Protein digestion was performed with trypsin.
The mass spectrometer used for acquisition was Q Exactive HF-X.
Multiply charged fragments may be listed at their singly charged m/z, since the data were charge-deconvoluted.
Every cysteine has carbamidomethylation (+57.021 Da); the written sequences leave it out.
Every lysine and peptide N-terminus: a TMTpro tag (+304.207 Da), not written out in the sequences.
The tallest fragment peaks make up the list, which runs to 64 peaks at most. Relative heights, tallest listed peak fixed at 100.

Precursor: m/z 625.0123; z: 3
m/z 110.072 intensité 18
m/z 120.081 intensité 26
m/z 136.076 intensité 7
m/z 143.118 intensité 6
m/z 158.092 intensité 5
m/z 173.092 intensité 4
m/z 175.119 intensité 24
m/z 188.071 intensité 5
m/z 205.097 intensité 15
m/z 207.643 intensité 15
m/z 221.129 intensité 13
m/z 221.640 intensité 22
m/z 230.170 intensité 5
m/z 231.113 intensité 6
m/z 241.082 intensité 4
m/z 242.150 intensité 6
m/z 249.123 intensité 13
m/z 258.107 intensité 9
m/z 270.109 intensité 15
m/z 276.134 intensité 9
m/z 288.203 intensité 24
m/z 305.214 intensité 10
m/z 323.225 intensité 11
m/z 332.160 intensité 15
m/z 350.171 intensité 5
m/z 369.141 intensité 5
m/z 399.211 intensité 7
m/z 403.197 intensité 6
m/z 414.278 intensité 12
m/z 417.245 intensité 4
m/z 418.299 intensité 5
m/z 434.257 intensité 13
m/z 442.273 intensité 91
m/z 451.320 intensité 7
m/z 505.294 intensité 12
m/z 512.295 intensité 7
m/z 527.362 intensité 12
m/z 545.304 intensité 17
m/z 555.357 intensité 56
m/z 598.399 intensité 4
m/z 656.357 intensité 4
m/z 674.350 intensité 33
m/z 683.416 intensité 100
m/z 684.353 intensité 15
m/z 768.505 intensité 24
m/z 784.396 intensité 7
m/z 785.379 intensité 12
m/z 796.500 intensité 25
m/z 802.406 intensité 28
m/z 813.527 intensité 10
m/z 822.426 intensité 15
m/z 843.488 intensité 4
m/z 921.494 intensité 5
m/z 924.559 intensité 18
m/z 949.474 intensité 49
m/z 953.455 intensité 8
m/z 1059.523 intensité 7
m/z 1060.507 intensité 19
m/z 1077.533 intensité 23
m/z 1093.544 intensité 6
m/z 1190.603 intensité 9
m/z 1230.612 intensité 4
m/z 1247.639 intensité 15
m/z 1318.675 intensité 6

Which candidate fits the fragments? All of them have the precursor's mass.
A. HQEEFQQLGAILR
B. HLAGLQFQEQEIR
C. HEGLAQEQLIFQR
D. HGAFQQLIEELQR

(B)

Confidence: 99%
Peaks accounted for: 110.07 = imm H, 120.08 = imm F, 158.09 = y1-NH3, 175.12 = y1, 221.64 = b1^2, 242.15 = int LQ, 258.11 = int QE, 276.13 = int QF, 288.20 = y2, 305.21 = intact tag, 414.28 = a1, 417.25 = y3, 442.27 = b1, 527.36 = a2, 545.30 = y4, 555.36 = b2, 598.40 = a3, 656.36 = b9-NH3^2, 674.35 = y5, 683.42 = b4, 768.51 = a5, 784.40 = y6-H2O, 785.38 = y6-NH3, 796.50 = b5, 802.41 = y6, 924.56 = b6, 949.47 = y7, 1059.52 = y8-H2O, 1060.51 = y8-NH3, 1077.53 = y8, 1230.61 = y10-NH3, 1247.64 = y10, 1318.68 = y11